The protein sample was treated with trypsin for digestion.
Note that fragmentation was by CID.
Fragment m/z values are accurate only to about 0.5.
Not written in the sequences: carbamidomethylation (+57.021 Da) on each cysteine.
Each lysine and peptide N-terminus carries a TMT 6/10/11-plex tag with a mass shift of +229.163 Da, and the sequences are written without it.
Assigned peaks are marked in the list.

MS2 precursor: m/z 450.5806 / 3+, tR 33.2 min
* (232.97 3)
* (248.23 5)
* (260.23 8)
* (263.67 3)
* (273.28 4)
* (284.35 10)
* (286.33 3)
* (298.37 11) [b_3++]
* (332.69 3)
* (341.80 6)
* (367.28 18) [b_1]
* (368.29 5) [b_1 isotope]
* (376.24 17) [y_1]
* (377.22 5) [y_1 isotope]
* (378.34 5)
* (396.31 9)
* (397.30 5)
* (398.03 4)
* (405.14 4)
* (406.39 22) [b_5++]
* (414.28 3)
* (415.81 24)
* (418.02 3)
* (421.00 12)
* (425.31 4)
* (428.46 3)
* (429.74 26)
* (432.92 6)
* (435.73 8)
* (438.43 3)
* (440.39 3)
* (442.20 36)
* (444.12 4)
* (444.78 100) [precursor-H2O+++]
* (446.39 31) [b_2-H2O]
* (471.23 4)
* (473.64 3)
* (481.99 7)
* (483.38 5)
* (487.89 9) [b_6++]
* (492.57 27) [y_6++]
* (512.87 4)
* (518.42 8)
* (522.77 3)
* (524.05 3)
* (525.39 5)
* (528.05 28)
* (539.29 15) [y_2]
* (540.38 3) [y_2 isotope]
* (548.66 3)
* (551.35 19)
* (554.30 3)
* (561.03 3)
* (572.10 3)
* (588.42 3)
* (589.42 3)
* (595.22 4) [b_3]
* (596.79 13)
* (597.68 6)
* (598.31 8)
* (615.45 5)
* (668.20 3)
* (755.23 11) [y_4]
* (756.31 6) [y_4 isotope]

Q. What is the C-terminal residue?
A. Lysine, i.e. K.

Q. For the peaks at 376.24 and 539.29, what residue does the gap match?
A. The gap is 163.05, which matches tyrosine (Y), residue mass 163.06.

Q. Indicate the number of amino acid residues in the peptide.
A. 7 residues.

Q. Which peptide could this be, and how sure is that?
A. HPMSEYK
P(correct): 99%

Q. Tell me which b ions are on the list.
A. b1, b3, b5 and b6.